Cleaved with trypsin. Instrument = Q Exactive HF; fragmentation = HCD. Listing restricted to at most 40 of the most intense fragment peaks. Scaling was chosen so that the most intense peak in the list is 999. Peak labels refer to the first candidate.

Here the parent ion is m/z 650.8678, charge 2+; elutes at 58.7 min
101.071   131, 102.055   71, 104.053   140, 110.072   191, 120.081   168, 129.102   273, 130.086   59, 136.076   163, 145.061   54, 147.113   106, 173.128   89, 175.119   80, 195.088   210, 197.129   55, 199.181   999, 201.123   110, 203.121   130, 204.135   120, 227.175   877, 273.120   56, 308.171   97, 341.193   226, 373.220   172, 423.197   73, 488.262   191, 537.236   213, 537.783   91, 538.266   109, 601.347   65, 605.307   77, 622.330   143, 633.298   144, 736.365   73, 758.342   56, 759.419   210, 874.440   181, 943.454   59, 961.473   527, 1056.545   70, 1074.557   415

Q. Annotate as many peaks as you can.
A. y1 147.11, y2 204.14, y3 341.19, y4 488.26, y5 601.35, y7 759.42, y8 874.44, y9 961.47, y10 1074.56, y10++ 537.78, b2 227.18, y1-H2O 129.10, y1-NH3 130.09, y9-H2O 943.45, y10-H2O 1056.55, a2 199.18, internal LS-CO 173.13, internal HG 195.09, internal LS 201.12, H immonium 110.07, F immonium 120.08

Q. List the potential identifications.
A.
1. ILLSDGTIFHGK 99%

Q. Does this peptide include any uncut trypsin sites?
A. Missed cleavages: none.

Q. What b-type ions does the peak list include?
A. b2.